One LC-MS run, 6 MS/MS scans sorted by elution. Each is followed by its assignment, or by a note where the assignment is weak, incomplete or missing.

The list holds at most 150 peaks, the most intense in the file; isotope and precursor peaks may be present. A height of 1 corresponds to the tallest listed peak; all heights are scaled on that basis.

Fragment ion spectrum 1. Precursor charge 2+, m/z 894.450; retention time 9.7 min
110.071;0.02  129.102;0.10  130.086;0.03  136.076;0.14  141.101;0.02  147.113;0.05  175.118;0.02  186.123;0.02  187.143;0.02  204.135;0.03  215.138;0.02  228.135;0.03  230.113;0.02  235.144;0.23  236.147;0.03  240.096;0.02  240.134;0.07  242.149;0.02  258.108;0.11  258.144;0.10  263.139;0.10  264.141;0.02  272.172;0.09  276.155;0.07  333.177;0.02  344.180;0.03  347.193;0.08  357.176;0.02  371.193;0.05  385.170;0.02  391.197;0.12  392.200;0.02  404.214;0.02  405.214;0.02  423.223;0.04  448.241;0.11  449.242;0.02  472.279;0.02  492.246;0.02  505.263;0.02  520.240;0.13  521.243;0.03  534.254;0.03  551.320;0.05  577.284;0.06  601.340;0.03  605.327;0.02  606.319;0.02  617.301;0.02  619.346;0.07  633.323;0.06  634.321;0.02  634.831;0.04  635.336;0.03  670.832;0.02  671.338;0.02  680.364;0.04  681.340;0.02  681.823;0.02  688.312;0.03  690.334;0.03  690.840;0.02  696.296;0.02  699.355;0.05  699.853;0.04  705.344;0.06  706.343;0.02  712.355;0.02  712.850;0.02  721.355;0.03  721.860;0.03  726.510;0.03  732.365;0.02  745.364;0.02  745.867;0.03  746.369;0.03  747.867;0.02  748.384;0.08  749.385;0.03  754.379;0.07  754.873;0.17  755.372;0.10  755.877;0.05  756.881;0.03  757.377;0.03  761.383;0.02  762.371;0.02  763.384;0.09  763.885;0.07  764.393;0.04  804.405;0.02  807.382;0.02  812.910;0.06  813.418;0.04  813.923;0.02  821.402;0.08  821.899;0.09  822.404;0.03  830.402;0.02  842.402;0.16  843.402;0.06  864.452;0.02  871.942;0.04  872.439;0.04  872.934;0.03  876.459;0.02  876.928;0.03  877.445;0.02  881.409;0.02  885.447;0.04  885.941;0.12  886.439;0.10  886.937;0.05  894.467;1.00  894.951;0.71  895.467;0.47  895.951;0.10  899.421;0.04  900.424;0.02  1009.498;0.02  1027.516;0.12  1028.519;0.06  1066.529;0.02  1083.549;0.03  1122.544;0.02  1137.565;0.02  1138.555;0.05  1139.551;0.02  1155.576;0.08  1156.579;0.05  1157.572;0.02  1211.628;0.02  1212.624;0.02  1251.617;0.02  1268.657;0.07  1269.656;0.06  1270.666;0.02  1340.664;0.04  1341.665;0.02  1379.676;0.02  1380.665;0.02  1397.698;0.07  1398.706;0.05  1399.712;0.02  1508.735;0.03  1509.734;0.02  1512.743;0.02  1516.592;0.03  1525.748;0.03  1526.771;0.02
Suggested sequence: YVQELQKH[Carbamidomethyl]QETAEK
Conf.: 0.70
Also possible: YVQELQK[Carbamidomethyl]HQETAEK (0.05)
The doubt is over which residue is modified.
Fragment assignments (first sequence):
147.113,y1+
276.155,y2+
347.193,y3+
448.241,y4+
577.284,y5+
705.344,y6+
899.421,y7+
1027.516,y8+
1155.576,y9+
1268.657,y10+
634.831,y10++
1397.698,y11+
699.355,y11++
1525.748,y12+
763.384,y12++
812.910,y13++
263.139,b2+
391.197,b3+
520.240,b4+
633.323,b5+
761.383,b6+
1083.549,b8+
1211.628,b9+
1340.664,b10+
670.832,b10++
721.355,b11++
1512.743,b12+
821.402,b13++
129.102,y1-H2O+
130.086,y1-NH3+
258.144,y2-H2O+
688.312,y6-NH3+
881.409,y7-H2O+
1009.498,y8-H2O+
1137.565,y9-H2O+
1138.555,y9-NH3+
1380.665,y11-NH3+
1508.735,y12-NH3+
754.379,y12-H2O++
754.873,y12-NH3++
804.405,y13-NH3++
1066.529,b8-NH3+
712.355,b11-H2O++
747.867,b12-H2O++
235.144,a2+
492.246,a4+
605.327,a5+
885.447,precursor-H2O++
885.941,precursor-NH3++
228.135,internal VQ
230.113,internal QE-CO
240.096,internal QE-H2O
242.149,internal LQ
258.108,internal QE
357.176,internal VQE
371.193,internal QEL
110.071,Imm-H
136.076,Imm-Y
236.147,a2+ 13C
264.141,b2+ 13C
392.200,b3+ 13C
449.242,y4+ 13C
521.243,b4+ 13C
634.321,b5+ 13C
635.336,y10++ 13C
671.338,b10++ 13C
699.853,y11++ 13C
706.343,y6+ 13C
721.860,b11++ 13C
755.372,y12-NH3++ 13C
755.877,y12-NH3++ 13C2
763.885,y12++ 13C
764.393,y12++ 13C2
813.418,y13++ 13C
813.923,y13++ 13C2
821.899,b13++ 13C
822.404,b13++ 13C2
886.439,precursor-NH3++ 13C
886.937,precursor-NH3++ 13C2
900.424,y7+ 13C
1028.519,y8+ 13C
1139.551,y9-NH3+ 13C
1156.579,y9+ 13C
1157.572,y9+ 13C2
1212.624,b9+ 13C
1269.656,y10+ 13C
1270.666,y10+ 13C2
1341.665,b10+ 13C
1398.706,y11+ 13C
1399.712,y11+ 13C2
1509.734,y12-NH3+ 13C

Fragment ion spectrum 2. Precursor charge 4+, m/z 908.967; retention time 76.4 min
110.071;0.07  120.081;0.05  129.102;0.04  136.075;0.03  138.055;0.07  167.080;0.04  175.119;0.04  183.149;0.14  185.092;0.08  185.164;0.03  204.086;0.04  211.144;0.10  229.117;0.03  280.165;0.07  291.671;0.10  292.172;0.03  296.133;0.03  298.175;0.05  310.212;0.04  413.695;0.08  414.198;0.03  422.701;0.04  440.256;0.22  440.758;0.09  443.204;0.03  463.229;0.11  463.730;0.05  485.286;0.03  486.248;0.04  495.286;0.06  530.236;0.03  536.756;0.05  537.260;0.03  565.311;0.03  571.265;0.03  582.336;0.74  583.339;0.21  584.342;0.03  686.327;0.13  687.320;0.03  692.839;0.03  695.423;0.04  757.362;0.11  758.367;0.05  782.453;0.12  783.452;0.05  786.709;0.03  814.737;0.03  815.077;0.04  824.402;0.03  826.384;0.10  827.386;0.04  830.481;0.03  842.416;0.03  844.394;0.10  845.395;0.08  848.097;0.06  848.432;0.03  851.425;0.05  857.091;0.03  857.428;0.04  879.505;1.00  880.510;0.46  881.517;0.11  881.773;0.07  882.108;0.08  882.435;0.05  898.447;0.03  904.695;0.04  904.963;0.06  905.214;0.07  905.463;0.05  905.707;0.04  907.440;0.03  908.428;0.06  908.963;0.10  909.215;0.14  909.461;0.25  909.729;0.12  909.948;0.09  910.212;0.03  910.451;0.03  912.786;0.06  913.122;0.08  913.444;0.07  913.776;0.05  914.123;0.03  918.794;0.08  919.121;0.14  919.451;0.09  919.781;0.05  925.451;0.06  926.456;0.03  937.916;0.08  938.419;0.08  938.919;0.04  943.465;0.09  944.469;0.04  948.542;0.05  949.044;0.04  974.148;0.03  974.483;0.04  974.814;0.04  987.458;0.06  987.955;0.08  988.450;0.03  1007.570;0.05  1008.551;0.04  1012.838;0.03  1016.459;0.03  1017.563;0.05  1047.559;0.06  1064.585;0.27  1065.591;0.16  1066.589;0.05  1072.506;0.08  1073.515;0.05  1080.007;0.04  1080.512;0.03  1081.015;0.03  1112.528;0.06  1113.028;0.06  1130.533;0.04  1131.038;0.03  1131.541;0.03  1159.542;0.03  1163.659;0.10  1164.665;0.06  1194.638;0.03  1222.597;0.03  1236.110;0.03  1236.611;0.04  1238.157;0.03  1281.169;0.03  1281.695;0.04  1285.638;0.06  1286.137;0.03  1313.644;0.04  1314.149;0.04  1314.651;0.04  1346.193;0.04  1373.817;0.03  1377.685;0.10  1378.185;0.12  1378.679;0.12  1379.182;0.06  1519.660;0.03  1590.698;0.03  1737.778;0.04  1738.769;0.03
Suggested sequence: H[Carbamidomethyl]TFSGVASVESSSGEAFHVGKTPIVGQPSIPGGPVR
Conf.: 0.70
Fragment assignments:
175.119,y1+
485.286,y5+
582.336,y6+
291.671,y6++
695.423,y7+
782.453,y8+
879.505,y9+
440.256,y9++
1007.570,y10+
1064.585,y11+
1163.659,y12+
830.481,y17++
948.542,y19++
1281.169,y26++
296.133,b2+
443.204,b3+
530.236,b4+
686.327,b6+
757.362,b7+
844.394,b8+
422.701,b8++
943.465,b9+
1072.506,b10+
536.756,b10++
1159.542,b11+
1519.660,b15+
1590.698,b16+
1737.778,b17+
937.916,b18++
987.458,b19++
1080.007,b21++
1130.533,b22++
857.091,b25+++
1313.644,b26++
1377.685,b27++
918.794,b27+++
565.311,y6-NH3+
495.286,y10-H2O++
1047.559,y11-NH3+
826.384,b8-H2O+
413.695,b8-H2O++
925.451,b9-H2O+
463.229,b9-H2O++
571.265,b11-H2O++
1131.541,a11+
908.963,precursor++++
167.080,internal PS-H2O
183.149,internal PI-CO
185.092,internal PS
211.144,internal PI
229.117,internal VE
280.165,internal PSI-H2O
298.175,internal PSI
310.212,internal PIV
110.071,Imm-H
120.081,Imm-F
292.172,y6++ 13C
414.198,b8-H2O++ 13C
440.758,y9++ 13C
463.730,b9-H2O++ 13C
537.260,b10++ 13C
583.339,y6+ 13C
584.342,y6+ 13C2
758.367,b7+ 13C
783.452,y8+ 13C
827.386,b8-H2O+ 13C
845.395,b8+ 13C
857.428,b25+++ 13C
880.510,y9+ 13C
881.517,y9+ 13C2
909.215,precursor++++ 13C
909.461,precursor++++ 13C2
919.121,b27+++ 13C
919.451,b27+++ 13C2
919.781,b27+++ 13C3
926.456,b9-H2O+ 13C
938.419,b18++ 13C
938.919,b18++ 13C2
944.469,b9+ 13C
949.044,y19++ 13C
987.955,b19++ 13C
988.450,b19++ 13C2
1065.591,y11+ 13C
1066.589,y11+ 13C2
1073.515,b10+ 13C
1080.512,b21++ 13C
1081.015,b21++ 13C2
1131.038,b22++ 13C
1164.665,y12+ 13C
1314.149,b26++ 13C
1314.651,b26++ 13C2
1378.185,b27++ 13C
1378.679,b27++ 13C2
1379.182,b27++ 13C3
1738.769,b17+ 13C

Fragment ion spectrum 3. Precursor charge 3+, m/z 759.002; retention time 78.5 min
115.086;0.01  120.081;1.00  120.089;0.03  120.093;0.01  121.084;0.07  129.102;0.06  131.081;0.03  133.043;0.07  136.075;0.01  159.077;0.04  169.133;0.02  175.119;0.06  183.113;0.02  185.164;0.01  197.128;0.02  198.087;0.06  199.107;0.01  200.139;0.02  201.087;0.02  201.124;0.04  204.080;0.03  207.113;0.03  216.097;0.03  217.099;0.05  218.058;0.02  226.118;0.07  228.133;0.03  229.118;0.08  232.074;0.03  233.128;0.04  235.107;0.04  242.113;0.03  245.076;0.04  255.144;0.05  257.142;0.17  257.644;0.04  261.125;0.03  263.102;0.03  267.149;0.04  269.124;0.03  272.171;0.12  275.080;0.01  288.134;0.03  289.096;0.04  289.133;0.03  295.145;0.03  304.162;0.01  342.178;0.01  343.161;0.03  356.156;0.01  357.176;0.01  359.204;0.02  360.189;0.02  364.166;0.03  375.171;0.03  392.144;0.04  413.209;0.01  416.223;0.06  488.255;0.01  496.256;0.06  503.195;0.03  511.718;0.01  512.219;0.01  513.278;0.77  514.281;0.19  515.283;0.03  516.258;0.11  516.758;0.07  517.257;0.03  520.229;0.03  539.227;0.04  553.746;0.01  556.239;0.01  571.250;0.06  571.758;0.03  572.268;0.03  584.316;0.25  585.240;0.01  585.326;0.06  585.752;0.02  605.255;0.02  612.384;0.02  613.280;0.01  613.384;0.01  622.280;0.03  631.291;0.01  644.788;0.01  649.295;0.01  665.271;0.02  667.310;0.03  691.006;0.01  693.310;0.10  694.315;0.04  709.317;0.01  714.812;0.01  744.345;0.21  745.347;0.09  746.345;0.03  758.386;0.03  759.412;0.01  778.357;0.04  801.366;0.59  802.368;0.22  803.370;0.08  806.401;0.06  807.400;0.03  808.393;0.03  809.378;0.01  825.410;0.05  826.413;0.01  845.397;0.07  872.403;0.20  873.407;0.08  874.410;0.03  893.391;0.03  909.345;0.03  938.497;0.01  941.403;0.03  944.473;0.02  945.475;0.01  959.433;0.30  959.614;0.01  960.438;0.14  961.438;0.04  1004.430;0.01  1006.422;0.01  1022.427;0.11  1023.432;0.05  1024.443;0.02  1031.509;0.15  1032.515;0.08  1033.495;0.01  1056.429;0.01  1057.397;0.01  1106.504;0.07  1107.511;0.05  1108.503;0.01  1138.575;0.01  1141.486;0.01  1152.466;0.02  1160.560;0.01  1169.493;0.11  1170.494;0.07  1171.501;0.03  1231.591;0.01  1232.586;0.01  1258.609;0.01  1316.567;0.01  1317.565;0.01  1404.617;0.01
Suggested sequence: IN[Deamidated]NC[Carbamidomethyl]KFDEFFSAGC[Carbamidomethyl]APGSPR
Conf.: 0.80
Also possible: INN[Deamidated]C[Carbamidomethyl]KFDEFFSAGC[Carbamidomethyl]APGSPR (0.15)
The doubt is over which residue is modified.
Fragment assignments (first sequence):
175.119,y1+
272.171,y2+
359.204,y3+
416.223,y4+
513.278,y5+
257.142,y5++
584.316,y6+
744.345,y7+
801.366,y8+
872.403,y9+
959.433,y10+
1106.504,y11+
229.118,b2+
343.161,b3+
503.195,b4+
631.291,b5+
778.357,b6+
1022.427,b8+
511.718,b8++
1169.493,b9+
1316.567,b10+
255.144,y2-NH3+
342.178,y3-NH3+
496.256,y5-NH3+
364.166,y7-NH3++
613.280,b5-H2O+
1152.466,b9-NH3+
201.124,a2+
131.081,internal SA-CO
159.077,internal SA
198.087,internal SAG-H2O
204.080,internal C[Carbamidomethyl]A-CO
207.113,internal FS-CO
216.097,internal SAG
217.099,internal FS-H2O
218.058,internal GC[Carbamidomethyl]
226.118,internal APG
232.074,internal C[Carbamidomethyl]A
235.107,internal FS
242.113,internal PGS
245.076,internal DE
263.102,internal FD
267.149,internal FF-CO
275.080,internal NC[Carbamidomethyl]
289.096,internal AGC[Carbamidomethyl]
289.133,internal C[Carbamidomethyl]K
295.145,internal FF
392.144,internal FDE
120.081,Imm-F
133.043,Imm-C(cam)
121.084,Imm-F 13C
257.644,y5++ 13C
512.219,b8++ 13C
514.281,y5+ 13C
515.283,y5+ 13C2
745.347,y7+ 13C
746.345,y7+ 13C2
802.368,y8+ 13C
803.370,y8+ 13C2
873.407,y9+ 13C
874.410,y9+ 13C2
960.438,y10+ 13C
961.438,y10+ 13C2
1023.432,b8+ 13C
1024.443,b8+ 13C2
1107.511,y11+ 13C
1170.494,b9+ 13C
1171.501,b9+ 13C2
1317.565,b10+ 13C

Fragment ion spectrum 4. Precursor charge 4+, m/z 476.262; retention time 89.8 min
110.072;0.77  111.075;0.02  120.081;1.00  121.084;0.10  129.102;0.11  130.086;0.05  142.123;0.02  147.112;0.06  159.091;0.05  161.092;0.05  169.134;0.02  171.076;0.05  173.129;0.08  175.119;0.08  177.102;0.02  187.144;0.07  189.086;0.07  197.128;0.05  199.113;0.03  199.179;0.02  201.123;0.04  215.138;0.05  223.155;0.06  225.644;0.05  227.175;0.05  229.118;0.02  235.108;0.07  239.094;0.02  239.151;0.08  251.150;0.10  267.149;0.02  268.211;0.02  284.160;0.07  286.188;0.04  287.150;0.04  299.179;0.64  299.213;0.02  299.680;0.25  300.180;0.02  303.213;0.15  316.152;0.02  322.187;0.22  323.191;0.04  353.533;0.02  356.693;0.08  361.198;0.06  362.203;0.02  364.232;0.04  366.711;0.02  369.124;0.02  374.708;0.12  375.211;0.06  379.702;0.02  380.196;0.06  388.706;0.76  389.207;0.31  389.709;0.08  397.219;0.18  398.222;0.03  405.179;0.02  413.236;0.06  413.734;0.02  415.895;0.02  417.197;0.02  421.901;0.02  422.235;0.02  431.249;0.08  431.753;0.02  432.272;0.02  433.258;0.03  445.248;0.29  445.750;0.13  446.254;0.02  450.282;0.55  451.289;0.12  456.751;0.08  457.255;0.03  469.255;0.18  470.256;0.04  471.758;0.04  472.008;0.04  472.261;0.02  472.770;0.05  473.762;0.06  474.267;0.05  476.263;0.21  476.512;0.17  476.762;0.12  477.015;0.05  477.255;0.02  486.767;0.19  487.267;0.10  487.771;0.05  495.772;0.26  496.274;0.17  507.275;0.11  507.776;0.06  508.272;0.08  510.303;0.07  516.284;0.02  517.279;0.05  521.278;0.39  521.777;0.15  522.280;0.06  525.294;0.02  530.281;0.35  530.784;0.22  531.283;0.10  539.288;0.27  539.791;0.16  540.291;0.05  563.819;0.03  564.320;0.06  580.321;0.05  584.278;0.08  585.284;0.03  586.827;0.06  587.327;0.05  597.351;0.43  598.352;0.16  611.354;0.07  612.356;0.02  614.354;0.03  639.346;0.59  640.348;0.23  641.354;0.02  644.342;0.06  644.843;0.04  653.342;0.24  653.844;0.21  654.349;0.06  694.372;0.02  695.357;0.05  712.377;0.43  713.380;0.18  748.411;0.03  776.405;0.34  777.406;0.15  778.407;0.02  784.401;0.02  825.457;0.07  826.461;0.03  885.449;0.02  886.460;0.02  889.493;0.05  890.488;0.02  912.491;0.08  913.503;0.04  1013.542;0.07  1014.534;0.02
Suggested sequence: [Delta:H(2)C(2)]-VRDIEHLTSLDFFRK
Conf.: 0.85
Fragment assignments:
147.112,y1+
303.213,y2+
450.282,y3+
225.644,y3++
597.351,y4+
299.179,y4++
712.377,y5+
356.693,y5++
825.457,y6+
413.236,y6++
912.491,y7+
456.751,y7++
1013.542,y8+
507.275,y8++
563.819,y9++
421.901,y10+++
397.219,b3+
199.113,b3++
510.303,b4+
639.346,b5+
776.405,b6+
388.706,b6++
889.493,b7+
445.248,b7++
495.772,b8++
539.288,b9++
653.342,b11++
129.102,y1-H2O+
130.086,y1-NH3+
286.188,y2-NH3+
432.272,y3-H2O+
433.258,y3-NH3+
580.321,y4-NH3+
694.372,y5-H2O+
695.357,y5-NH3+
380.196,b3-NH3+
379.702,b6-H2O++
486.767,b8-H2O++
530.281,b9-H2O++
586.827,b10-H2O++
644.342,b11-H2O++
611.354,a5+
748.411,a6+
471.758,precursor-H2O++++
472.008,precursor-NH3++++
476.263,precursor++++
161.092,internal TS-CO
171.076,internal TS-H2O
173.129,internal SL-CO
187.144,internal LT-CO
189.086,internal TS
197.128,internal LT-H2O
201.123,internal SL
215.138,internal LT
223.155,internal HL-CO
229.118,internal DI
251.150,internal HL
316.152,internal SLD
417.197,internal TSLD
110.072,Imm-H
120.081,Imm-F
111.075,Imm-H 13C
121.084,Imm-F 13C
299.680,y4++ 13C
300.180,y4++ 13C2
389.207,b6++ 13C
389.709,b6++ 13C2
398.222,b3+ 13C
413.734,y6++ 13C
422.235,y10+++ 13C
445.750,b7++ 13C
446.254,b7++ 13C2
451.289,y3+ 13C
457.255,y7++ 13C
472.261,precursor-NH3++++ 13C
476.512,precursor++++ 13C
476.762,precursor++++ 13C2
477.015,precursor++++ 13C3
487.267,b8-H2O++ 13C
487.771,b8-H2O++ 13C2
496.274,b8++ 13C
507.776,y8++ 13C
530.784,b9-H2O++ 13C
531.283,b9-H2O++ 13C2
539.791,b9++ 13C
540.291,b9++ 13C2
587.327,b10-H2O++ 13C
598.352,y4+ 13C
612.356,a5+ 13C
640.348,b5+ 13C
641.354,b5+ 13C2
644.843,b11-H2O++ 13C
653.844,b11++ 13C
654.349,b11++ 13C2
713.380,y5+ 13C
777.406,b6+ 13C
778.407,b6+ 13C2
826.461,y6+ 13C

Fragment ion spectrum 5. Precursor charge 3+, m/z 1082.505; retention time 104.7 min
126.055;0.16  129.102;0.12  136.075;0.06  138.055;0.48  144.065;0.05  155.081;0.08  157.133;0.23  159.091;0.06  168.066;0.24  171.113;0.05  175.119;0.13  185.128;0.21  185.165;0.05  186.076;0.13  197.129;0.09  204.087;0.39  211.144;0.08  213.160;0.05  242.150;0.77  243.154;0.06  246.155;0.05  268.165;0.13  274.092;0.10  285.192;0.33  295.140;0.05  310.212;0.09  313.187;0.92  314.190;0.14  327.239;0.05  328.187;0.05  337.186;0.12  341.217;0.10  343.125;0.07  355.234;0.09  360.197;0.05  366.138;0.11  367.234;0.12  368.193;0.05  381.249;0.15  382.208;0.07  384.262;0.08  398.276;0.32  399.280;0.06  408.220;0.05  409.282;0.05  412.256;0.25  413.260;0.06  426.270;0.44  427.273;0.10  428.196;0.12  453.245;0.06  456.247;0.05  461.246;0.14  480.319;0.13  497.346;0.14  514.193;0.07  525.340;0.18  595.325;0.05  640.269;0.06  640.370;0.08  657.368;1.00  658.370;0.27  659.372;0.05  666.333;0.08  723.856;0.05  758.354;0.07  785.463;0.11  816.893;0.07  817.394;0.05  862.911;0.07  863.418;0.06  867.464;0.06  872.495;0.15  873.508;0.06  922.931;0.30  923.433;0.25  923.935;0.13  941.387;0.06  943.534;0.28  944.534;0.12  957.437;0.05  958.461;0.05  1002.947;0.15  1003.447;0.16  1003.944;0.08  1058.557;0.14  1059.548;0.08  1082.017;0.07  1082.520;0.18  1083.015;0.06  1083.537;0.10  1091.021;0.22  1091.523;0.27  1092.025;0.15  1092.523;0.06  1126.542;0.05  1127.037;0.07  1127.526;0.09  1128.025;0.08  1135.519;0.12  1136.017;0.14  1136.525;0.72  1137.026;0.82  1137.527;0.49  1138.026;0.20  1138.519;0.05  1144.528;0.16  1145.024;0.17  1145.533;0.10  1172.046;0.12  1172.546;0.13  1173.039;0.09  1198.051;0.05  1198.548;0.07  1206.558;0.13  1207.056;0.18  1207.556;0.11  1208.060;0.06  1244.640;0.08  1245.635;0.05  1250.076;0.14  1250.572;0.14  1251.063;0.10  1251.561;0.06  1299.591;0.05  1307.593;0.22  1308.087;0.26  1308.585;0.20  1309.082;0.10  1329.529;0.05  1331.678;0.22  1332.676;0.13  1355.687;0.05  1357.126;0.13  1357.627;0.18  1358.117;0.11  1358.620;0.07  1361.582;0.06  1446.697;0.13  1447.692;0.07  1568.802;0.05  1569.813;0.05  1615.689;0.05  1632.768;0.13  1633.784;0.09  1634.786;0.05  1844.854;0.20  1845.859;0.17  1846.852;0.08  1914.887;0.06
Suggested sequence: ALGALVDSC[Carbamidomethyl]AP[Oxidation]GLC[Carbamidomethyl]PDWDSWDASKPVTNAR
Conf.: 0.25
Fragment assignments:
175.119,y1+
246.155,y2+
360.197,y3+
461.246,y4+
657.368,y6+
785.463,y7+
872.495,y8+
943.534,y9+
1058.557,y10+
1244.640,y11+
1331.678,y12+
666.333,y12++
1446.697,y13+
723.856,y13++
1632.768,y14+
816.893,y14++
1844.854,y16+
922.931,y16++
1002.947,y17++
1144.528,y20++
185.128,b2+
242.150,b3+
313.187,b4+
426.270,b5+
525.340,b6+
640.370,b7+
1135.519,y20-H2O++
157.133,a2+
285.192,a4+
398.276,a5+
497.346,a6+
171.113,internal LG
185.165,internal LV-CO
197.129,internal PV
213.160,internal LV
328.187,internal LVD
341.217,internal GALV
355.234,internal LGAL
412.256,internal SKPV
428.196,internal GLC[Carbamidomethyl]P
514.193,internal PDWD
159.091,Imm-W
243.154,b3+ 13C
314.190,b4+ 13C
399.280,a5+ 13C
413.260,internal SKPV 13C
427.273,b5+ 13C
658.370,y6+ 13C
659.372,y6+ 13C2
817.394,y14++ 13C
923.433,y16++ 13C
923.935,y16++ 13C2
944.534,y9+ 13C
1003.447,y17++ 13C
1003.944,y17++ 13C2
1136.017,y20-H2O++ 13C
1145.024,y20++ 13C
1145.533,y20++ 13C2
1245.635,y11+ 13C
1332.676,y12+ 13C
1447.692,y13+ 13C
1633.784,y14+ 13C
1634.786,y14+ 13C2
1845.859,y16+ 13C
1846.852,y16+ 13C2

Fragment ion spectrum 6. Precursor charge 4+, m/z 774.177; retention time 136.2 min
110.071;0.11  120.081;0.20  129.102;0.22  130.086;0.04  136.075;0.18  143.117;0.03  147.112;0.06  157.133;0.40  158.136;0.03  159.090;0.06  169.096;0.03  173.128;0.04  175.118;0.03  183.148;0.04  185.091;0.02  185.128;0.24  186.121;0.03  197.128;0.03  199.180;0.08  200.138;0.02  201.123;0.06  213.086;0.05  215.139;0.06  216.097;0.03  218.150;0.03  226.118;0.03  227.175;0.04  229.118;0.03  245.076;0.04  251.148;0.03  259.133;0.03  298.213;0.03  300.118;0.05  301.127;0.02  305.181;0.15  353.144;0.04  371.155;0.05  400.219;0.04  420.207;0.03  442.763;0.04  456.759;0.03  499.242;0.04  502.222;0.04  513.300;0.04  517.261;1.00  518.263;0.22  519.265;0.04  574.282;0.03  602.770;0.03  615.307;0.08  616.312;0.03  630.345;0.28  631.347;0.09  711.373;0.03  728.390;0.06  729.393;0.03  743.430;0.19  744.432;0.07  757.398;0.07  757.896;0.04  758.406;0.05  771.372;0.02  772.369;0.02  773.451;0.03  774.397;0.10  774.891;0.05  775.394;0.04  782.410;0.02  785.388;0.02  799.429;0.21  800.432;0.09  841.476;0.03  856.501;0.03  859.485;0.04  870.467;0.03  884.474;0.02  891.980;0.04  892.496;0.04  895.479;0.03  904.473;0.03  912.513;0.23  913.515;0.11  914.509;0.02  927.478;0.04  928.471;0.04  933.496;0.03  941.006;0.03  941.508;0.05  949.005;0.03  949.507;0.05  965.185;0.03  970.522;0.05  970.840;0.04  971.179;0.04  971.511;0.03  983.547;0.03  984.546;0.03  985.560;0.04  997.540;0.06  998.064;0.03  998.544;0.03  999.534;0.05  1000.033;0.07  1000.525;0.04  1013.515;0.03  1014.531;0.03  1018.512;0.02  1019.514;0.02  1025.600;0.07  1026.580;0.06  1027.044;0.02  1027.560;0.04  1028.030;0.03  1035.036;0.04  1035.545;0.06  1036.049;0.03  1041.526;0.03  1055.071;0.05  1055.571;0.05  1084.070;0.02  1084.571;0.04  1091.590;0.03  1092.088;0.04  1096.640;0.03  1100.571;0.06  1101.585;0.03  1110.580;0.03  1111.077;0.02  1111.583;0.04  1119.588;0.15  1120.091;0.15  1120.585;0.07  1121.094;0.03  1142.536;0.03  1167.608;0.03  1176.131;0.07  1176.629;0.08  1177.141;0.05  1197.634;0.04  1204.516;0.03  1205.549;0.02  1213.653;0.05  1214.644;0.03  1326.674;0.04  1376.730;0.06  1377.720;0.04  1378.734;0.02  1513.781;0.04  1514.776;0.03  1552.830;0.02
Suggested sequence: AIISNK[Carbamidomethyl]DILATNGVIHYIDELLIPDSAK
Conf.: 0.60
Also possible: AIISNKD[Carbamidomethyl]ILATNGVIHYIDELLIPDSAK (0.15)
The doubt is over which residue is modified.
Fragment assignments (first sequence):
147.112,y1+
218.150,y2+
305.181,y3+
420.207,y4+
517.261,y5+
259.133,y5++
630.345,y6+
743.430,y7+
856.501,y8+
985.560,y9+
1100.571,y10+
1213.653,y11+
1376.730,y12+
1513.781,y13+
757.398,y13++
891.980,y16++
949.005,y17++
999.534,y18++
1035.036,y19++
1091.590,y20++
970.522,y26+++
185.128,b2+
298.213,b3+
799.429,b7+
400.219,b7++
912.513,b8+
456.759,b8++
1025.600,b9+
513.300,b9++
1096.640,b10+
859.485,b16++
941.006,b17++
997.540,b18++
1055.071,b19++
1119.588,b20++
1176.131,b21++
129.102,y1-H2O+
130.086,y1-NH3+
200.138,y2-H2O+
201.123,y2-NH3+
499.242,y5-H2O+
782.410,b7-NH3+
895.479,b8-NH3+
1110.580,b20-H2O++
1167.608,b21-NH3++
157.133,a2+
185.091,internal PD-CO
199.180,internal II-CO
213.086,internal PD
216.097,internal TN
227.175,internal II
229.118,internal DI
245.076,internal DE
251.148,internal IH
300.118,internal PDS
301.127,internal HY
371.155,internal PDSA
502.222,internal SNK[Carbamidomethyl]D
110.071,Imm-H
136.075,Imm-Y
158.136,a2+ 13C
518.263,y5+ 13C
519.265,y5+ 13C2
631.347,y6+ 13C
744.432,y7+ 13C
757.896,y13++ 13C
800.432,b7+ 13C
913.515,b8+ 13C
941.508,b17++ 13C
949.507,y17++ 13C
1000.033,y18++ 13C
1035.545,y19++ 13C
1036.049,y19++ 13C2
1055.571,b19++ 13C
1092.088,y20++ 13C
1111.077,b20-H2O++ 13C
1111.583,b20-H2O++ 13C2
1120.091,b20++ 13C
1120.585,b20++ 13C2
1121.094,b20++ 13C3
1176.629,b21++ 13C
1177.141,b21++ 13C2
1514.776,y13+ 13C

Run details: Sample organism: Homo sapiens. enzyme=trypsin. The instrument was Q Exactive, and the fragmentation method was HCD.